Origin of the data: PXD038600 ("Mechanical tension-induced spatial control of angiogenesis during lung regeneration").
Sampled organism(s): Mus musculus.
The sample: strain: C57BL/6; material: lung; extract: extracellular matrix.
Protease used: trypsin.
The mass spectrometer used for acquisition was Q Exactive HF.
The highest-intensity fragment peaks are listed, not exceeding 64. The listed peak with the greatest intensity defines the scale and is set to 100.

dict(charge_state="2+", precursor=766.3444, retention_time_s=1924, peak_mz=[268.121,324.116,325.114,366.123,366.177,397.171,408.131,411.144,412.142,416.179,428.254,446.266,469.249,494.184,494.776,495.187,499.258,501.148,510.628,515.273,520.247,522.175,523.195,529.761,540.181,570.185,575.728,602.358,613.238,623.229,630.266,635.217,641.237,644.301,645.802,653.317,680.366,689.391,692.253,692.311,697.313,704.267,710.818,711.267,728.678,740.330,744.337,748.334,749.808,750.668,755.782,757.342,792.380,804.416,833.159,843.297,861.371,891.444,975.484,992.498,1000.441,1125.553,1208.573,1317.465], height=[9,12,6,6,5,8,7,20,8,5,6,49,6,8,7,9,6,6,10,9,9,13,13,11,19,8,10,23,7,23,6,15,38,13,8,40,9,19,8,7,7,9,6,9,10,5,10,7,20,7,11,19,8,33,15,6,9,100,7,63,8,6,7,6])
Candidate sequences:
* [Gln->pyro-Glu]-QDPSETSDSGVTLGR, probability 0.99
Modified residues: cyclisation to pyroglutamate on the N-terminus
Formula: C61H98N18O28
Share of listed intensity explained: 59%
Bond coverage: 10 of 14
Taxon: Mus musculus
Neutral mass: 1530.674 Da
Order taken from the database: G10-V11, T12-R15
Assignments: 446.266 (y4); 602.358 (y6); 689.391 (y7); 804.416 (y8); 891.444 (y9); 992.498 (y10); 1208.573 (y12); 653.317 (y13++); 710.818 (y14++); 324.116 (b3); 411.144 (b4); 540.181 (b5); 641.237 (b6); 843.297 (b8); 428.254 (y4-H2O); 975.484 (y10-NH3); 644.301 (y13-H2O++); 522.175 (b5-H2O); 623.229 (b6-H2O); 613.238 (a6); 757.342 (precursor-H2O++)